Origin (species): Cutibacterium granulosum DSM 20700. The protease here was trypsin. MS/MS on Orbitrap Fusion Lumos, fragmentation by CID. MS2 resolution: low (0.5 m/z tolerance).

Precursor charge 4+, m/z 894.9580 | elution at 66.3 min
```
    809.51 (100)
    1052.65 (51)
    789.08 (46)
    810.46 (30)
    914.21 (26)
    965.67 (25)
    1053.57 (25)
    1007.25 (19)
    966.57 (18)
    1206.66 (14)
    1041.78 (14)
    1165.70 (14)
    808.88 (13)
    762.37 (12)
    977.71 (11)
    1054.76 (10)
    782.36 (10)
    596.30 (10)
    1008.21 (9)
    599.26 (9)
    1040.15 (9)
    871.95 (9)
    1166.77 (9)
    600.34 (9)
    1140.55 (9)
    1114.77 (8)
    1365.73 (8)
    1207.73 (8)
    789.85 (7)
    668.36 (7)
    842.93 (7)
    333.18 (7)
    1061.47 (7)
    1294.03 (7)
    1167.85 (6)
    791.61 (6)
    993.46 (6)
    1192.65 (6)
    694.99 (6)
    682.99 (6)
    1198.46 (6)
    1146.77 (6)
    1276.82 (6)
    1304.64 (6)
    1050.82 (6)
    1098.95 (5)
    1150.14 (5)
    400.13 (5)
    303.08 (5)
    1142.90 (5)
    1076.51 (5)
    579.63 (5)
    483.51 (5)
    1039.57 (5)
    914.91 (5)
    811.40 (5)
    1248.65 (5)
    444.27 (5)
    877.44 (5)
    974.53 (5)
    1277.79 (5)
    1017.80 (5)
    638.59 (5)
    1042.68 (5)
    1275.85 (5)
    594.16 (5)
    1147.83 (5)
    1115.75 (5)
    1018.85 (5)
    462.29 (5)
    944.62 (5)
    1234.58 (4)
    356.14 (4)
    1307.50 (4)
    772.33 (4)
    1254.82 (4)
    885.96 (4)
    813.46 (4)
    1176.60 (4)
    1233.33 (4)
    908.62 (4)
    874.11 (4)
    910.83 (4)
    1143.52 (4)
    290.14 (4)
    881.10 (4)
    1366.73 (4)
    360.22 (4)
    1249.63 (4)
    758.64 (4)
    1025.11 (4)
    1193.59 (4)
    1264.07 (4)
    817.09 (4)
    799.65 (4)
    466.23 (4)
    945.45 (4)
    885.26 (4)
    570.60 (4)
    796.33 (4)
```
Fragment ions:
mz,ion
333.18,y(2) +WK
462.29,y(3) +E
599.26,y(4) +H
809.51,y(6) +PI
908.62,y(7) +V
965.67,y(8) +G
1052.65,y(9) +S
1165.70,y(10) +I
1248.65,y(22)++
758.64,b(7)
944.62,b(9) +GE
808.88,b(15)++
914.21,b(17)++ +PL
1007.25,b(18)++ +W
762.37,b(21)+++ +SIA
1206.66,b(22)++ +Q
444.27,y(3)-H2O
1041.78,b(19)-H2O++
810.46,y(6) isotope
966.57,y(8) isotope
1053.57,y(9) isotope
1166.77,y(10) isotope
Rank 1: HVHATIVGEHGDSEFPLWSIAQISGVPIHEWK (confidence 99%)
PTMs: none | Molecular formula: C165H242N44O46 | Error: +2.2 ppm | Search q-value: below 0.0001 | Protein match: L-lactate dehydrogenase (ldh, U1FA75) | Neutral mass: 3575.803 Da | Order not fixed by the main ion series: H1-V7, G8-E9, G11-F15, P16-L17, S19-A21, P27-I28, W31-K32